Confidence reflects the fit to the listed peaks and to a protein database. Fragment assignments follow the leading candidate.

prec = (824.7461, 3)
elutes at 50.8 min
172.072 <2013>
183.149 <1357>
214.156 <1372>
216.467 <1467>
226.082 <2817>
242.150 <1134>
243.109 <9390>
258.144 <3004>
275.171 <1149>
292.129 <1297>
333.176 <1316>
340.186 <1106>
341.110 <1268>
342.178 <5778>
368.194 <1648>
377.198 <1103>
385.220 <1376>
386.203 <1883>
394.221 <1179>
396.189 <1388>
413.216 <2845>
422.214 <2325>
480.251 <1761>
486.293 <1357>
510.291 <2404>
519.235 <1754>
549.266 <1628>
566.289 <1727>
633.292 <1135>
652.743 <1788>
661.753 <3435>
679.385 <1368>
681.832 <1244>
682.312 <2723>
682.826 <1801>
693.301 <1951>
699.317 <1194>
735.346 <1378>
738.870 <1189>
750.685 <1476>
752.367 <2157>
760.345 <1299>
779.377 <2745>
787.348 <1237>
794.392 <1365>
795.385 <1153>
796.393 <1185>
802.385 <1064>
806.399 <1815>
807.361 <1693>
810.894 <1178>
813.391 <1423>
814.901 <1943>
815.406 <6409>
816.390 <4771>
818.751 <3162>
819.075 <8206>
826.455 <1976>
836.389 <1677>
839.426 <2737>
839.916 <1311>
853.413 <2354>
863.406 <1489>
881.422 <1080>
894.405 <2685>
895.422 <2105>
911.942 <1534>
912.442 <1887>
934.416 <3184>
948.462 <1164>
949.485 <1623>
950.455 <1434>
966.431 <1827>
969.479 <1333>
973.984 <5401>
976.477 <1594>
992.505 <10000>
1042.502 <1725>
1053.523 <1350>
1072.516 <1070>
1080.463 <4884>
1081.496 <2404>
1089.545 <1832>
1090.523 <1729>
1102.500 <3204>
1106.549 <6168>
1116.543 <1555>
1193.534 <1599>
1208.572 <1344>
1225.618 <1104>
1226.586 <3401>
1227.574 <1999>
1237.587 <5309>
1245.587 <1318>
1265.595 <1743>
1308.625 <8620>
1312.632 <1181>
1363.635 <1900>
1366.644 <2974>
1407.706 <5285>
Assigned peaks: 779.377 -> y7, 894.405 -> y8 +D, 1080.463 -> y9 +E[Carbamidomethyl], 1208.572 -> y10 +K, 1265.595 -> y11 +G, 633.292 -> y11^2+, 1366.644 -> y12 +T, 973.984 -> y17^2+, 1042.502 -> y18^2+ +H, 242.150 -> b2 +QL, 752.367 -> b6, 735.346 -> b6-NH3, 863.406 -> b7-NH3, 976.477 -> b8-NH3, 214.156 -> a2, 818.751 -> parent-H2O^3+, 819.075 -> parent-NH3^3+
Interpretation: QLFHPEQLITGKE[Carbamidomethyl]DAANNYAR, 85%; other, 15%
Modified residues: carbamidomethylation on E13; Chemical formula: C108H166N32O35; Calculated monoisotopic mass: 2471.2193 Da; Precursor error: -1.2 ppm; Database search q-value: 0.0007; Precursor neutral mass: 2471.216 Da

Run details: Organism: Mus musculus. Peptides were produced with trypsin as the protease. Instrument: Q Exactive HF (fragmentation by HCD).